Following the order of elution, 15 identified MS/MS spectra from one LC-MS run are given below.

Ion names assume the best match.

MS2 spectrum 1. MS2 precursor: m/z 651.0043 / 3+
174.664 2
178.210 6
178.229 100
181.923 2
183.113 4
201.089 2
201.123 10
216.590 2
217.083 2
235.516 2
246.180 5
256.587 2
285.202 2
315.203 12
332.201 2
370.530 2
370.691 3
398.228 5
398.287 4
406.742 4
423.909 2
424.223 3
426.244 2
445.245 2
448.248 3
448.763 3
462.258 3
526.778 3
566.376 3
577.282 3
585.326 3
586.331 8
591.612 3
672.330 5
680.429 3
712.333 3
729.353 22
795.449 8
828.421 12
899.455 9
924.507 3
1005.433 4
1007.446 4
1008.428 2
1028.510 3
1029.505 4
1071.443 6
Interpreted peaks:
201.123: y2-NH3
285.202: b2
315.203: y3
332.201: b6-NH3^2
398.228: b7^2
398.287: b3
462.258: b8^2
526.778: b9^2
566.376: b5
672.330: y6
680.429: b6
712.333: y7-NH3
729.353: y7
795.449: b7
828.421: y8
899.455: y9
1028.510: y10
Likeliest peptide: RKLPANDQEAVGNNEPAK - 0.99

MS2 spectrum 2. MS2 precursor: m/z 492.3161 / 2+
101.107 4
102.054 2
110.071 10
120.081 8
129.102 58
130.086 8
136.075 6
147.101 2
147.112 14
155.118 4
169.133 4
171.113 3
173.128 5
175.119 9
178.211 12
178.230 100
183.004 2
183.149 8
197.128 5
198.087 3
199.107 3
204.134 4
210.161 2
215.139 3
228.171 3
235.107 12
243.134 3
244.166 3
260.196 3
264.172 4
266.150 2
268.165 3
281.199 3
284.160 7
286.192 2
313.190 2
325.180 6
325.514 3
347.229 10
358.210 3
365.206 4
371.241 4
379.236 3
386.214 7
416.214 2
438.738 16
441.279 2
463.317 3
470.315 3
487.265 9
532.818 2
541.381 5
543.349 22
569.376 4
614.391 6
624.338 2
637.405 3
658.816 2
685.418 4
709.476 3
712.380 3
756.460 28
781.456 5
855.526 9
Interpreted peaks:
101.107: a1
129.102: y1-H2O
130.086: y1-NH3
147.112: y1
210.161: b2-H2O
228.171: b2
260.196: y2
266.150: int. PVS-H2O
268.165: int. APV
281.199: b3-H2O
284.160: int. PVS
347.229: y3
441.279: b5
543.349: y5
614.391: y6
637.405: b7
685.418: y7
756.460: y8
855.526: y9
Likeliest peptide: KVAAAPVSIK - 0.99

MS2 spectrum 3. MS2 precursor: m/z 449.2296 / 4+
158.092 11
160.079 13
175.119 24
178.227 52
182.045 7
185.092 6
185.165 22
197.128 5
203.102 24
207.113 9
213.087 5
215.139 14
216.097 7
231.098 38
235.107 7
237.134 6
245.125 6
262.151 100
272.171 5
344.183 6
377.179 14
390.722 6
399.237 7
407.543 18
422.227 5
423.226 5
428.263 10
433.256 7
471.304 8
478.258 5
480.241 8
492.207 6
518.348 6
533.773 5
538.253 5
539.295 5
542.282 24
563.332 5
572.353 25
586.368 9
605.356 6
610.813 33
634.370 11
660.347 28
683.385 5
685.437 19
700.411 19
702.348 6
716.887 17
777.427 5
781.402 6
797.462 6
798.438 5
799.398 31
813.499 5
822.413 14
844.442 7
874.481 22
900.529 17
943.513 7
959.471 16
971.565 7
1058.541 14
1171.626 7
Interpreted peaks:
158.092: y1-NH3
175.119: y1
245.125: y2-NH3
262.151: y2
344.183: int. TEI
377.179: y3
407.543: y10^3
422.227: int. HQR
423.226: int. PPID
478.258: y8^2
492.207: y4
533.773: y9-NH3^2
538.253: int. PPIDD
542.282: y9^2
610.813: y10^2
660.347: y11^2
702.348: y6
716.887: y12^2
781.402: y13^2
799.398: y7
Likeliest peptide: MTEIVHQRPPIDDSR - 0.99
Further peaks fit a co-eluting peptide: VIYASQITAKPR, charge 3, m/z 449.60; its peaks: y2 272.171, y4 471.304, y5 572.353, y6 685.437, y7 813.499, y8 900.529, y9 971.565

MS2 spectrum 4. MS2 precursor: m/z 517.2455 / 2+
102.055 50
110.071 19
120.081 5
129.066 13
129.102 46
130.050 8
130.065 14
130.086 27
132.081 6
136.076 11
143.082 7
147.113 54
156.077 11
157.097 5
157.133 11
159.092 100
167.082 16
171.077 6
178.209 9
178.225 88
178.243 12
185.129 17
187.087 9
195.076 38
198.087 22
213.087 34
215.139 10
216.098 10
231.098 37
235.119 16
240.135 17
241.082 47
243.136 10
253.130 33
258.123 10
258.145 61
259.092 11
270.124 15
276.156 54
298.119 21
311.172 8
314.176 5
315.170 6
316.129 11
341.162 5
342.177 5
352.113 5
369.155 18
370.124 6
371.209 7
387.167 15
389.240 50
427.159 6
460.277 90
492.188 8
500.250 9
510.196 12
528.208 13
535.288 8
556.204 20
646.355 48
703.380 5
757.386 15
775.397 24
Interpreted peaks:
102.055: a1
129.102: y1-H2O
130.086: y1-NH3
147.113: y1
157.133: int. AL-CO
159.092: imm(W)
185.129: int. AL
215.139: int. LE-CO
231.098: a2
241.082: b2-H2O
243.136: int. LE
258.123: int. WA
258.145: y2-H2O
259.092: b2
276.156: y2
298.119: int. EW-H2O
315.170: y5-NH3^2
316.129: int. EW
369.155: int. EWA-H2O
370.124: b3-H2O
371.209: int. WAL
387.167: int. EWA
389.240: y3
460.277: y4
500.250: int. EWAL
556.204: b4-H2O
646.355: y5
757.386: y6-H2O
775.397: y6
Likeliest peptide: EEEWALEK - 0.99

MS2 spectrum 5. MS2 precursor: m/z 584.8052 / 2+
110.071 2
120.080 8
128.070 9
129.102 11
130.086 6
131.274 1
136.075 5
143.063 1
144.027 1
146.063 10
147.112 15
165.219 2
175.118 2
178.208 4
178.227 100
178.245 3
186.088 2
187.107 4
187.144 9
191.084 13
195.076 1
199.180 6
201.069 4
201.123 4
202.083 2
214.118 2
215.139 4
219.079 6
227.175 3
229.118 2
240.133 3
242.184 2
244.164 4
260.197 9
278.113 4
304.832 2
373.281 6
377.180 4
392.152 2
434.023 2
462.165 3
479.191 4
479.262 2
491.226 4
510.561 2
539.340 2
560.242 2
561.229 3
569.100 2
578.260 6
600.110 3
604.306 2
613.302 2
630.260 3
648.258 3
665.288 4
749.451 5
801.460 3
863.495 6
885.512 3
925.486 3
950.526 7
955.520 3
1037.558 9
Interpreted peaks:
129.102: y1-H2O
130.086: y1-NH3
136.075: imm(Y)
147.112: y1
191.084: a2
201.069: b2-H2O
219.079: b2
242.184: y2-H2O
260.197: y2
278.113: a3
373.281: y3
377.180: int. YNV
392.152: int. NYN
491.226: int. NYNV
749.451: y6
863.495: y7
950.526: y8
1037.558: y9
Likeliest peptide: MSSNYNVILK - 0.99

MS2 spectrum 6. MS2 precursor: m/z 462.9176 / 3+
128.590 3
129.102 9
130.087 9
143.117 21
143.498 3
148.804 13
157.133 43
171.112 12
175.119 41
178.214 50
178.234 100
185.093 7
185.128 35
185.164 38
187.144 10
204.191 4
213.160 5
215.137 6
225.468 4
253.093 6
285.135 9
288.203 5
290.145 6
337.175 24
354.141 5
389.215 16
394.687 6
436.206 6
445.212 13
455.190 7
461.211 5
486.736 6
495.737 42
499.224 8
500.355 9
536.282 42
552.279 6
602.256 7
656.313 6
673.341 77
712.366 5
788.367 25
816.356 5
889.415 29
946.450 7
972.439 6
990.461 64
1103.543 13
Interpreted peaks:
143.117: int. AV-CO
157.133: a2
171.112: int. AV
175.119: y1
185.128: b2
185.164: int. VI-CO
187.144: int. IT-CO
213.160: int. VI
215.137: int. IT
253.093: int. DH
285.135: int. HF
290.145: y2
337.175: y5^2
354.141: int. TDH
389.215: y3
394.687: y6^2
436.206: y7-H2O^2
445.212: y7^2
455.190: int. TTDH
495.737: y8^2
536.282: y4
552.279: y9^2
656.313: y5-NH3
673.341: y5
788.367: y6
889.415: y7
990.461: y8
1103.543: y9
Likeliest peptide: LAVITTDHFVDR - 0.99

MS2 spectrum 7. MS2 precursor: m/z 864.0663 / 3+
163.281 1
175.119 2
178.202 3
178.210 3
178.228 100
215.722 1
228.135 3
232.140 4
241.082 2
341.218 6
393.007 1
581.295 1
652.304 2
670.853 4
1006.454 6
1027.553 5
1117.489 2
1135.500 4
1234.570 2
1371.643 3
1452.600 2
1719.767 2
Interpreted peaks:
175.119: y1
228.135: b2
232.140: y2
652.304: y6
1006.454: y9
1135.500: y10
1234.570: y11
Likeliest peptide: VQESNNFSVVDHVEPQEAAYDGR - 0.90

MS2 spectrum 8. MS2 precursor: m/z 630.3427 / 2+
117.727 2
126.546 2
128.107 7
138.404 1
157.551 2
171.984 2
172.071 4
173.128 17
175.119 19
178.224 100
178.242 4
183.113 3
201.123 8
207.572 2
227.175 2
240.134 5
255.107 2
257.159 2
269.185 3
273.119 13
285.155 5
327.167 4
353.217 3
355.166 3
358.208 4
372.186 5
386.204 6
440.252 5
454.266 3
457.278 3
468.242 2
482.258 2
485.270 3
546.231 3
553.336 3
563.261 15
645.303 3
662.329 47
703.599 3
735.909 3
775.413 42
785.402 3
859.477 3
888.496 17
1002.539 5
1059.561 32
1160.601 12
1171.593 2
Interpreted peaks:
172.071: int. GN
173.128: a2
175.119: y1
183.113: b2-H2O
201.123: b2
227.175: int. LI
240.134: b3-H2O
273.119: y2-NH3
285.155: int. GNL
372.186: b4
386.204: y3-NH3
457.278: a5
468.242: b5-NH3
485.270: b5
546.231: y4-NH3
563.261: y4
645.303: y5-NH3
662.329: y5
775.413: y6
888.496: y7
1002.539: y8
1059.561: y9
1160.601: y10
Likeliest peptide: VTGNLIVC[Carbamidomethyl]IDR - 0.99

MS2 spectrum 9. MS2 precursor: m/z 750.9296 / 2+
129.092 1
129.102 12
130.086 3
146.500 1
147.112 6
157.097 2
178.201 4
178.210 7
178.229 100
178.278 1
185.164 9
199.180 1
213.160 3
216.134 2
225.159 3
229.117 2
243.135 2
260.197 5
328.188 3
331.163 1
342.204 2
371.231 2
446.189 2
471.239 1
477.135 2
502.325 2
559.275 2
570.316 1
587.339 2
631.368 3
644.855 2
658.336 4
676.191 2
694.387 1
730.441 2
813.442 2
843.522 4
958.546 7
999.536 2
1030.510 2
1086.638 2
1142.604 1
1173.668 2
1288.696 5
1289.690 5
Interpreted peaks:
129.102: y1-H2O
130.086: y1-NH3
147.112: y1
185.164: a2
213.160: b2
260.197: y2
328.188: b3
331.163: int. DSK
342.204: int. IVE
371.231: y3-H2O
446.189: int. DSKD
502.325: y4
587.339: y10^2
631.368: y5
644.855: y11^2
658.336: b6
694.387: y12^2
730.441: y6
843.522: y7
958.546: y8
999.536: b9
1086.638: y9
1173.668: y10
1288.696: y11
1289.690: y11 M+1
Likeliest peptide: LVDSKDIVELELK - 0.99

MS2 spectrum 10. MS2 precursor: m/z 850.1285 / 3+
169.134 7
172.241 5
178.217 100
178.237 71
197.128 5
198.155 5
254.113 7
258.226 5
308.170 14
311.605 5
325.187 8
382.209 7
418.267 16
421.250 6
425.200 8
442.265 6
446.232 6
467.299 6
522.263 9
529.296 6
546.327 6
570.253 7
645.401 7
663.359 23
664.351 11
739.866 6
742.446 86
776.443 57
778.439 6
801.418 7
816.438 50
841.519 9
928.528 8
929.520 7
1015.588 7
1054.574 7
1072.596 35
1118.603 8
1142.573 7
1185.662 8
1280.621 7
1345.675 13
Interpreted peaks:
169.134: int. VP-CO
197.128: int. VP
308.170: b3
325.187: int. PVQ
382.209: int. PVQG
418.267: y4
421.250: b4
529.296: y5-NH3
546.327: y5
645.401: y6
663.359: b6
742.446: y7
776.443: b7
841.519: y8
928.528: y9
1015.588: y10
1054.574: y11-H2O
1072.596: y11
1118.603: b11
1185.662: y12
1345.675: b14-H2O
Likeliest peptide: AVHLNQLPSSASGTLGSSVPVQGLTK - 0.99

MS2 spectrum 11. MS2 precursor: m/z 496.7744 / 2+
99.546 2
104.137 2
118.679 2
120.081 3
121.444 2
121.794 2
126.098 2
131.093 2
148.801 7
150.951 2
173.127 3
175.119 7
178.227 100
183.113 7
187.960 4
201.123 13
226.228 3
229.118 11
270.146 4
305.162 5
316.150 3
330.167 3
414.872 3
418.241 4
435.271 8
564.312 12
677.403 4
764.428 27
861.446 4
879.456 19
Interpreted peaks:
120.081: imm(F)
175.119: y1
201.123: a2
229.118: b2
305.162: y2-NH3
316.150: b3
330.167: int. SLE
418.241: y3-NH3
435.271: y3
564.312: y4
677.403: y5
764.428: y6
861.446: y7-H2O
879.456: y7
Likeliest peptide: LDSLELFR - 0.99

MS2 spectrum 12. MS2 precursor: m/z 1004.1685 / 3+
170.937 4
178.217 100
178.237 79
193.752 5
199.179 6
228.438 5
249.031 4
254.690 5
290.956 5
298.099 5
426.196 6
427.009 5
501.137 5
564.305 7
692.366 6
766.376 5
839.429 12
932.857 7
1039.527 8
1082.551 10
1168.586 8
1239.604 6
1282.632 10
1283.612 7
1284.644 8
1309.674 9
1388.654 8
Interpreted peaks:
564.305: y5
692.366: y6
839.429: y7
1039.527: y9
1168.586: y10
1282.632: y11
1388.654: b13
Likeliest peptide: SKVDTVEQLDGTDVQINETVFQTQSTK - 0.90

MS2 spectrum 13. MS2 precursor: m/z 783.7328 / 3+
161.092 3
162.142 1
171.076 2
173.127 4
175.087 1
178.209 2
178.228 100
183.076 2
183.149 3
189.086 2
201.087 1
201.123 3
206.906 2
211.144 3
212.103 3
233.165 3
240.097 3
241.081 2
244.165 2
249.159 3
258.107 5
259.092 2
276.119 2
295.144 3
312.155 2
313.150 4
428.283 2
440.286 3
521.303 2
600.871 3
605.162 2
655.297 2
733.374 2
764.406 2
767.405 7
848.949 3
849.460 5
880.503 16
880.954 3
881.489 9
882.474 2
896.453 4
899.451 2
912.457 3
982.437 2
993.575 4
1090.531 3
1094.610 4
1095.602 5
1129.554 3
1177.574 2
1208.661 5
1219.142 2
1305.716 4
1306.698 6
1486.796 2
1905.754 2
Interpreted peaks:
161.092: a2
171.076: b2-H2O
189.086: b2
258.107: b3-H2O
276.119: b3
880.954: y16^2
896.453: y8
1090.531: y10
1177.574: y11
1486.796: b15-CH4SO
Likeliest peptide: TSSLEAPIM[Oxidation]LLSGHPSAVYTMK - 0.90

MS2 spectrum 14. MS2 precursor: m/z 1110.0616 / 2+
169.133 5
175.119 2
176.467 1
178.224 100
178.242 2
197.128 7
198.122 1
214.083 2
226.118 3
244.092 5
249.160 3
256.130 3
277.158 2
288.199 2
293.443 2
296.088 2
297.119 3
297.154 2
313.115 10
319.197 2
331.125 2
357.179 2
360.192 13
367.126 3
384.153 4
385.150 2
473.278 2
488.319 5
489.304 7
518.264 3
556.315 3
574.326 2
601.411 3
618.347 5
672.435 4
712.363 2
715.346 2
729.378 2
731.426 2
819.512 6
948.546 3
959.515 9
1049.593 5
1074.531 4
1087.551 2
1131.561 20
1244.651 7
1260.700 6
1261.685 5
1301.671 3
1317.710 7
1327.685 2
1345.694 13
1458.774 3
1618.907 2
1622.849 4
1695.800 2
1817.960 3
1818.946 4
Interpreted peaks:
244.092: b2
256.130: int. SAP
313.115: b3-H2O
319.197: y3
331.125: b3
357.179: int. NIE
360.192: int. PVY
384.153: b4-H2O
473.278: int. PVYI
489.304: y5
574.326: int. PVYIT
618.347: y6
731.426: y7
959.515: y10
1074.531: y11
1131.561: y12
1244.651: y13
1327.685: y14-H2O
1345.694: y14
1458.774: y15
1817.960: y18
Likeliest peptide: DQSAPVYITIGDGGNIEGLATK - 0.99

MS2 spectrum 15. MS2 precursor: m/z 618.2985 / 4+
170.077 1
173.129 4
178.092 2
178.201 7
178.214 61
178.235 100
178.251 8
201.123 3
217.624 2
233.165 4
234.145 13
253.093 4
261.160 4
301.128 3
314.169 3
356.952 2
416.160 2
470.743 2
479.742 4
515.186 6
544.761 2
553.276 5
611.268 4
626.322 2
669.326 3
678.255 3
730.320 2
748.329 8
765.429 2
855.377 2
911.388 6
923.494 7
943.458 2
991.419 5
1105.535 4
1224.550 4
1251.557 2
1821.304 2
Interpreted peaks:
234.145: y2
611.268: y5
626.322: b5
669.326: y11^2
730.320: y6-H2O
748.329: y6
855.377: b7-H2O
911.388: y7
1224.550: y10
Likeliest peptide: DRKPEC[Carbamidomethyl]SLFLAELYHDFDSK - 0.90

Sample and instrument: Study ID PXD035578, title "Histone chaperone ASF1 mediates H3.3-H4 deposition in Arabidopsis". The sample comes from Arabidopsis thaliana. Experimental condition: strain: Col-0; method: IP-MS, 140 min gradient, Orbitrap. The digest was prepared with trypsin. Spectra were acquired by HCD fragmentation.